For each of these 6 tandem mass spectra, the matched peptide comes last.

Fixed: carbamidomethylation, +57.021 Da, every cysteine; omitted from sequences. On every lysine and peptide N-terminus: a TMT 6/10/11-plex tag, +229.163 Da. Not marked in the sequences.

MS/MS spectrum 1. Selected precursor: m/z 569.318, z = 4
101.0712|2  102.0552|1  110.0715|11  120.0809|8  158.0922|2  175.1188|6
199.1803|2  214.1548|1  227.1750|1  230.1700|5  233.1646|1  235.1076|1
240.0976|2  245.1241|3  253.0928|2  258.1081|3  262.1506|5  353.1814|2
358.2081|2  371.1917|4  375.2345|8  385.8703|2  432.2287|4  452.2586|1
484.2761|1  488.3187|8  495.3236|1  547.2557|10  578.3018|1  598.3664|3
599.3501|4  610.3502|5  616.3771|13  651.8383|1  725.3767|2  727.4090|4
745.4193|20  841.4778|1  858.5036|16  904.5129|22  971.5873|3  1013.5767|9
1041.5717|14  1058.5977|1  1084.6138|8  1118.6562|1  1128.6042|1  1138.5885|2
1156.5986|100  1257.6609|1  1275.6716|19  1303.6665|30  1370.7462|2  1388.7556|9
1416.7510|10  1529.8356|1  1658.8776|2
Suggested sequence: SDDKHDFIIEQILSR 0.99
Modified residues: only the fixed ones
Theoretical neutral mass: 2273.2421 Da
Matched intensity: 95%
Neutral mass: 2273.243 Da
Peak annotations: 101.0712 immonium Q, 102.0552 immonium E, 110.0715 immonium H, 120.0809 immonium F, 158.0922 y(1)-NH3, 175.1188 y(1), 199.1803 int. II-CO, 227.1750 int. II, 230.1700 whole tag, 240.0976 int. EQ-H2O, 245.1241 y(2)-NH3, 253.0928 int. HD, 258.1081 int. EQ, 262.1506 y(2), 353.1814 int. IEQ-H2O, 358.2081 y(3)-NH3, 371.1917 int. IEQ, 375.2345 y(3), 432.2287 b(2), 484.2761 int. IIEQ, 488.3187 y(4), 495.3236 int. KH, 547.2557 b(3), 598.3664 y(5)-H2O, 599.3501 y(5)-NH3, 610.3502 int. DKH, 616.3771 y(5), 725.3767 int. DDKH, 727.4090 y(6)-H2O, 745.4193 y(6), 841.4778 y(7)-NH3, 858.5036 y(7), 904.5129 b(4), 971.5873 y(8), 1013.5767 a(5), 1041.5717 b(5), 1118.6562 y(9), 1128.6042 a(6), 1138.5885 b(6)-H2O, 1156.5986 b(6), 1275.6716 a(7), 1303.6665 b(7), 1370.7462 y(11), 1388.7556 a(8), 1416.7510 b(8), 1529.8356 b(9), 1658.8776 b(10)

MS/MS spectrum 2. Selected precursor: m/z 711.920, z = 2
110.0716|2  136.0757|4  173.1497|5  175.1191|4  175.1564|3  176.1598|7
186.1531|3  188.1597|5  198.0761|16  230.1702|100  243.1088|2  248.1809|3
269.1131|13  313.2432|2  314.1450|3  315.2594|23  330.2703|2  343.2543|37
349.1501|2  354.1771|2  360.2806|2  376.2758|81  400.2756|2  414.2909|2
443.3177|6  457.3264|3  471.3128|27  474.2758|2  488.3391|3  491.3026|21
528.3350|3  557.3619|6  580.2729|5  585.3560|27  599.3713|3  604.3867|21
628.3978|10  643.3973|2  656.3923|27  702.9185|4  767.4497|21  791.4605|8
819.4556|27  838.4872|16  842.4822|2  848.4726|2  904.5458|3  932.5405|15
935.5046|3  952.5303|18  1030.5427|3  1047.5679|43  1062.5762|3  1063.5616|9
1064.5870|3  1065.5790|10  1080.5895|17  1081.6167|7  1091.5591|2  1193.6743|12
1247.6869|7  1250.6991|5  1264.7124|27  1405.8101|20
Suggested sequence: LQNAYLDK 0.99
Modified residues: only the fixed ones
Theoretical neutral mass: 1421.8284 Da
Matched intensity: 76%
Neutral mass: 1421.825 Da
Peak annotations: 136.0757 immonium Y, 230.1702 whole tag, 243.1088 int. QN, 314.1450 int. QNA, 315.2594 a(1), 343.2543 b(1), 349.1501 int. NAY, 376.2758 y(1), 443.3177 a(2), 471.3128 b(2), 474.2758 y(2)-NH3, 491.3026 y(2), 557.3619 a(3), 585.3560 b(3), 604.3867 y(3), 628.3978 a(4), 656.3923 b(4), 702.9185 parent-H2O++, 767.4497 y(4), 791.4605 a(5), 819.4556 b(5), 838.4872 y(5), 904.5458 a(6), 932.5405 b(6), 935.5046 y(6)-NH3, 952.5303 y(6), 1030.5427 b(7)-NH3, 1047.5679 b(7), 1062.5762 y(7)-H2O, 1063.5616 y(7)-NH3, 1080.5895 y(7)

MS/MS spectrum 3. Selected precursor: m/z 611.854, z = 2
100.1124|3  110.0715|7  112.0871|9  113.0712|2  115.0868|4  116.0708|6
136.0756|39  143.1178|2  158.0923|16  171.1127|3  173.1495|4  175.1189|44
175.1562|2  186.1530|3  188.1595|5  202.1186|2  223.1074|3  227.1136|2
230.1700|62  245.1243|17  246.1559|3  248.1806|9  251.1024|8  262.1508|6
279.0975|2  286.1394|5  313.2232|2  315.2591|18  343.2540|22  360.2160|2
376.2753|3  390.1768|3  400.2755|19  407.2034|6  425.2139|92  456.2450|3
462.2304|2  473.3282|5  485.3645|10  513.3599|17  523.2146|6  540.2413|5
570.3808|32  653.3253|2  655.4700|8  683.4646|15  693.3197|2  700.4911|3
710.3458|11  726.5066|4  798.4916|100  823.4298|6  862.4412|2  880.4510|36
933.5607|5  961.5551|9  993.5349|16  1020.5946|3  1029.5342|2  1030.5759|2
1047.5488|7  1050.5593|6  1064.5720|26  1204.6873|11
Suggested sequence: LGLGLDYSR 0.99
Modified residues: only the fixed ones
Theoretical neutral mass: 1221.6920 Da
Matched intensity: 81%
Neutral mass: 1221.693 Da
Peak annotations: 112.0871 immonium R-NH3, 136.0756 immonium Y, 143.1178 int. GL-CO, 158.0923 y(1)-NH3, 171.1127 int. GL, 175.1189 y(1), 223.1074 int. YS-CO, 230.1700 whole tag, 245.1243 y(2)-NH3, 251.1024 int. YS, 262.1508 y(2), 279.0975 int. DY, 286.1394 int. GLD, 315.2591 a(1), 343.2540 b(1), 400.2755 b(2), 407.2034 y(3)-H2O, 425.2139 y(3), 485.3645 a(3), 513.3599 b(3), 523.2146 y(4)-NH3, 540.2413 y(4), 570.3808 b(4), 653.3253 y(5), 655.4700 a(5), 683.4646 b(5), 693.3197 y(6)-NH3, 710.3458 y(6), 798.4916 b(6), 823.4298 y(7), 862.4412 y(8)-H2O, 880.4510 y(8), 933.5607 a(7), 961.5551 b(7), 1030.5759 b(8)-H2O

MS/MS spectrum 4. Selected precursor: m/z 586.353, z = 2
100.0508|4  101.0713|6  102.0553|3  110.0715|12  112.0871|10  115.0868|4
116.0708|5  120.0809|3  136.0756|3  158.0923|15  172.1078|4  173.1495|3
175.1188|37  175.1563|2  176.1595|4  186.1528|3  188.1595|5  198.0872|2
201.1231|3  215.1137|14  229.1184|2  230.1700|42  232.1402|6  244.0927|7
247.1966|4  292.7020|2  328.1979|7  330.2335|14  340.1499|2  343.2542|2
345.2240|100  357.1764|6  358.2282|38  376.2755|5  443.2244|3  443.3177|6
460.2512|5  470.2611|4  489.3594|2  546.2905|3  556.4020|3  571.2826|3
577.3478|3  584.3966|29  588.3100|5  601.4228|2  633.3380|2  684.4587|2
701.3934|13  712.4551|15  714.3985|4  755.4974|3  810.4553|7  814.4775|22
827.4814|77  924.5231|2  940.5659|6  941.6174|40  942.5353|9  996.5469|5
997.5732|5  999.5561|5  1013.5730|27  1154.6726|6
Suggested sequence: QLLQDLGR 0.99
Modified residues: only the fixed ones
Theoretical neutral mass: 1170.6924 Da
Matched intensity: 73%
Neutral mass: 1170.691 Da
Peak annotations: 101.0713 immonium Q, 112.0871 immonium R-NH3, 158.0923 y(1)-NH3, 175.1188 y(1), 201.1231 int. DL-CO, 215.1137 y(2)-NH3, 229.1184 int. DL, 230.1700 whole tag, 232.1402 y(2), 244.0927 int. QD, 328.1979 y(3)-NH3, 330.2335 a(1), 345.2240 y(3), 357.1764 int. LQD, 358.2282 b(1), 443.2244 y(4)-NH3, 443.3177 a(2), 460.2512 y(4), 470.2611 int. LLQD, 556.4020 a(3), 571.2826 y(5)-NH3, 577.3478 parent-H2O++, 584.3966 b(3), 588.3100 y(5), 684.4587 a(4), 701.3934 y(6), 712.4551 b(4), 810.4553 b(5)-NH3, 814.4775 y(7), 827.4814 b(5), 940.5659 b(6)

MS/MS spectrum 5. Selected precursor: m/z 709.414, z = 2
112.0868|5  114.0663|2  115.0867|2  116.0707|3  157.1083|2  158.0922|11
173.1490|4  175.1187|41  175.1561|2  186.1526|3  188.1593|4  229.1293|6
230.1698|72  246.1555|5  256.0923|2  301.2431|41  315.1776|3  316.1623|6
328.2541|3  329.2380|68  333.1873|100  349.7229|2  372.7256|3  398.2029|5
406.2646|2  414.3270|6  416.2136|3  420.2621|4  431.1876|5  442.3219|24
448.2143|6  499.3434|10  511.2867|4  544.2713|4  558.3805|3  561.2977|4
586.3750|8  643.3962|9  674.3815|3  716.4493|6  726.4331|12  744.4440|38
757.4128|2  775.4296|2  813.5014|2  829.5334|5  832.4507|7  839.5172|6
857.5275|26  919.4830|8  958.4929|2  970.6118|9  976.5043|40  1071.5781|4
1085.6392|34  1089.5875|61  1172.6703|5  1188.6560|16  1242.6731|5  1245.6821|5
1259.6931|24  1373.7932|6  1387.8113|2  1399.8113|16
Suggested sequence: VIGSGTILDSAR 0.99
Modified residues: only the fixed ones
Theoretical neutral mass: 1416.8139 Da
Matched intensity: 85%
Neutral mass: 1416.813 Da
Peak annotations: 112.0868 immonium R-NH3, 157.1083 y(1)-H2O, 158.0922 y(1)-NH3, 175.1187 y(1), 229.1293 y(2)-NH3, 230.1698 whole tag, 246.1555 y(2), 301.2431 a(1), 315.1776 y(3)-H2O, 316.1623 y(3)-NH3, 329.2380 b(1), 333.1873 y(3), 414.3270 a(2), 431.1876 y(4)-NH3, 442.3219 b(2), 448.2143 y(4), 499.3434 b(3), 544.2713 y(5)-NH3, 558.3805 a(4), 561.2977 y(5), 586.3750 b(4), 643.3962 b(5), 674.3815 y(6), 716.4493 a(6), 726.4331 b(6)-H2O, 744.4440 b(6), 757.4128 y(7)-H2O, 775.4296 y(7), 829.5334 a(7), 832.4507 y(8), 839.5172 b(7)-H2O, 857.5275 b(7), 919.4830 y(9), 958.4929 y(10)-H2O, 970.6118 b(8), 976.5043 y(10), 1071.5781 y(11)-H2O, 1085.6392 b(9), 1089.5875 y(11), 1172.6703 b(10)

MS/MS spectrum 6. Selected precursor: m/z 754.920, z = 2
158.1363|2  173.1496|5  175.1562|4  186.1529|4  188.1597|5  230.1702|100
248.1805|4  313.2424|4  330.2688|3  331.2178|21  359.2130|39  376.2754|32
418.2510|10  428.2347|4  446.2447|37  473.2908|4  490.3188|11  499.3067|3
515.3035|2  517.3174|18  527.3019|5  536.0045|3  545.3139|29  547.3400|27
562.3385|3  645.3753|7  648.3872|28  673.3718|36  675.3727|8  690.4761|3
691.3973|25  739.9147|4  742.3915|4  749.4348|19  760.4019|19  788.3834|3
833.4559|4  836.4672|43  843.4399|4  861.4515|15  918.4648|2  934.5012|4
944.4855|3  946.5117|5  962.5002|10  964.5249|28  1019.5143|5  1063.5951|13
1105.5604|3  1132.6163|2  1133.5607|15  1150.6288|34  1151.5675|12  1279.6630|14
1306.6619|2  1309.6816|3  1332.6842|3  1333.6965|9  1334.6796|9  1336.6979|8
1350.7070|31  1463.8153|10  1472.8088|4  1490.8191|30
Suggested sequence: ESVQSTTGNK 0.99
Modified residues: only the fixed ones
Theoretical neutral mass: 1507.8248 Da
Matched intensity: 74%
Neutral mass: 1507.825 Da
Peak annotations: 230.1702 whole tag, 331.2178 a(1), 359.2130 b(1), 376.2754 y(1), 418.2510 a(2), 428.2347 b(2)-H2O, 446.2447 b(2), 473.2908 y(2)-NH3, 490.3188 y(2), 517.3174 a(3), 527.3019 b(3)-H2O, 545.3139 b(3), 547.3400 y(3), 645.3753 a(4), 648.3872 y(4), 673.3718 b(4), 742.3915 b(5)-H2O, 749.4348 y(5), 760.4019 b(5), 833.4559 a(6), 836.4672 y(6), 843.4399 b(6)-H2O, 861.4515 b(6), 934.5012 a(7), 944.4855 b(7)-H2O, 946.5117 y(7)-H2O, 962.5002 b(7), 964.5249 y(7), 1019.5143 b(8), 1063.5951 y(8), 1132.6163 y(9)-H2O, 1133.5607 b(9), 1150.6288 y(9)

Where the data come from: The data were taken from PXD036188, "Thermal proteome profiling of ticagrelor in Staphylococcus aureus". Organism of origin: Staphylococcus aureus. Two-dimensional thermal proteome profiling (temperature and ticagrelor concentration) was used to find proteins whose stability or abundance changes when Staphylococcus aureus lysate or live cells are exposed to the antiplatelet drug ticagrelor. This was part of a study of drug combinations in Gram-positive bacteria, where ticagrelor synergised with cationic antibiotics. Proteins were subjected to digestion with trypsin. Measured on Q Exactive.